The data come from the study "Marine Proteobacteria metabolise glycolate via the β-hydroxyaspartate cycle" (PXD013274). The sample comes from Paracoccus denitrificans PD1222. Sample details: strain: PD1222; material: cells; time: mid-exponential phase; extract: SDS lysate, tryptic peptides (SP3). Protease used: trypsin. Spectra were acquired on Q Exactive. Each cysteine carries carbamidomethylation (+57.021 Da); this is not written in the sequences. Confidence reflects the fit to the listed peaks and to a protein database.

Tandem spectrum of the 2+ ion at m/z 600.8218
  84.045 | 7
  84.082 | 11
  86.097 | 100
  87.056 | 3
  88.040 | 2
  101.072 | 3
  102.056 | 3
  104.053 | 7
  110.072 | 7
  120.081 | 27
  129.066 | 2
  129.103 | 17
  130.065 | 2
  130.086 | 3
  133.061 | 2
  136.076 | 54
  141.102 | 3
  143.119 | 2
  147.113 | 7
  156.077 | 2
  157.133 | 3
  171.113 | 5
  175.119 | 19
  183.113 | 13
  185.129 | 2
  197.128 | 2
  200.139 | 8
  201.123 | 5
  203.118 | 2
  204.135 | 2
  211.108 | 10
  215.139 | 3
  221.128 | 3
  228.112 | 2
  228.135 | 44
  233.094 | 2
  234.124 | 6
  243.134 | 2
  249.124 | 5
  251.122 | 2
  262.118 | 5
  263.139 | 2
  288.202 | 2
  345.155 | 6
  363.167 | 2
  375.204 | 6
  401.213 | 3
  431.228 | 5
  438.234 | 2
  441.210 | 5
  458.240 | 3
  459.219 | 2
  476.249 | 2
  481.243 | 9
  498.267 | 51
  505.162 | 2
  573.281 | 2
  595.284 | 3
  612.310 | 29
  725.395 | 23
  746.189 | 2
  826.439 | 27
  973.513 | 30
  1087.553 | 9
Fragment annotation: 175.119 y1 +R | 401.213 y3 +PE | 498.267 y4 +P | 612.310 y5 +N | 725.395 y6 +L | 826.439 y7 +T | 973.513 y8 +F | 1087.553 y9 +N | 228.135 b2 +IN | 375.204 b3 +F | 476.249 b4 +T | 481.243 y4-NH3 | 595.284 y5-NH3 | 211.108 b2-NH3 | 458.240 b4-H2O | 459.219 b4-NH3 | 200.139 a2 | 197.128 int. TL-H2O | 215.139 int. TL | 221.128 int. FT-CO | 234.124 int. NF-CO | 249.124 int. FT | 262.118 int. NF | 345.155 int. NFT-H2O | 363.167 int. NFT | 84.045 Imm-E-H2O | 86.097 Imm-L/I | 87.056 Imm-N | 102.056 Imm-E | 120.081 Imm-F
Candidate peptides:
  INFTLNPPER | 99%
Modified residues: none | Theoretical neutral mass: 1199.6299 Da | Precursor mass error: -0.7 ppm | Explained intensity: 71% | Backbone bonds with an ion: 8 of 9